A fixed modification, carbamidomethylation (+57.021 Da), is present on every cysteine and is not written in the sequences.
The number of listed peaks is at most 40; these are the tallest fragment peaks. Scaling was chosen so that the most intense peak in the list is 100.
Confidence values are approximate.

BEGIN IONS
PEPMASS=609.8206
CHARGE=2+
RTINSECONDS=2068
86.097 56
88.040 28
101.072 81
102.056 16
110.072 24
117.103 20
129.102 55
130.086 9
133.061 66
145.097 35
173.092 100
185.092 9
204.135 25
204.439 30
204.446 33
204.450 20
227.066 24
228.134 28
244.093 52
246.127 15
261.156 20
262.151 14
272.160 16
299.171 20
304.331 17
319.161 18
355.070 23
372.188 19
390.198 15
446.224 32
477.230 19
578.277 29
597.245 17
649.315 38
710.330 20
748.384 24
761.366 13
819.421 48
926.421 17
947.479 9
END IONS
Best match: TAVQAVATSADGK
P(correct): 0.99
Mods: none
Chemical formula: C50H87N15O20
Error: +1.2 ppm
Intensity explained: 56%
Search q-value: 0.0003
Neutral mass: 1217.627 Da
Order not fixed by the main ion series: T1-A2, G12-K13
Labelled peaks: 88.040 = imm. D | 101.072 = imm. Q | 129.102 = y1-H2O | 130.086 = y1-NH3 | 145.097 = a2 | 173.092 = b2 | 204.135 = y2 | 244.093 = ADG internal | 272.160 = b3 | 299.171 = AVQ internal | 319.161 = y3 | 372.188 = y4-H2O | 390.198 = y4 | 477.230 = y5 | 578.277 = y6 | 649.315 = y7 | 748.384 = y8 | 819.421 = y9 | 947.479 = y10

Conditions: For digestion, trypsin was used. Instrument used: Q Exactive.